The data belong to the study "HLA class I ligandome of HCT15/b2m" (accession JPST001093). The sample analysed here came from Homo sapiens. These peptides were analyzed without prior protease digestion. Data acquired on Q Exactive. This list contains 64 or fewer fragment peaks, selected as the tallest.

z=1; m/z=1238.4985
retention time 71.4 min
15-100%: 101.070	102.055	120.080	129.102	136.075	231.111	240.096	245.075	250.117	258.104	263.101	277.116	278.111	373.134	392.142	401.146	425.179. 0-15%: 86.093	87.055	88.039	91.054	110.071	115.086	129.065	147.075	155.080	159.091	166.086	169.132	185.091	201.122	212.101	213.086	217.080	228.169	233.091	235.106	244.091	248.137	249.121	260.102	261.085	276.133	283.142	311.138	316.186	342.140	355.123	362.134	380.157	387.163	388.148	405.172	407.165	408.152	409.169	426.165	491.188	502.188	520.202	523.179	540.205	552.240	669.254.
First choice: NYFDEQFEF (99%)
Mods: none; Formula: C59H71N11O19; Monoisotopic mass: 1237.4928 Da; Error: -1.2 ppm; Share of listed intensity explained: 56%; Cleavages seen: 4 of 8; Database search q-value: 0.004; Species: Homo sapiens; Neutral mass: 1237.491 Da; Stretches of unproven order: N1-Y2, E5-E8
Identified fragments: {"166.086": "y1", "278.111": "b2", "425.179": "b3", "540.205": "b4", "277.116": "y2-18", "552.240": "y4-18", "523.179": "b4-17", "87.055": "a1", "250.117": "a2", "355.123": "internal-DEQ-18", "373.134": "internal-DEQ", "387.163": "internal-EQF-18", "392.142": "internal-FDE", "405.172": "internal-EQF", "426.165": "internal-YFD", "520.202": "internal-FDEQ", "88.039": "Imm-D", "101.070": "Imm-Q", "102.055": "Imm-E", "120.080": "Imm-F", "136.075": "Imm-Y"}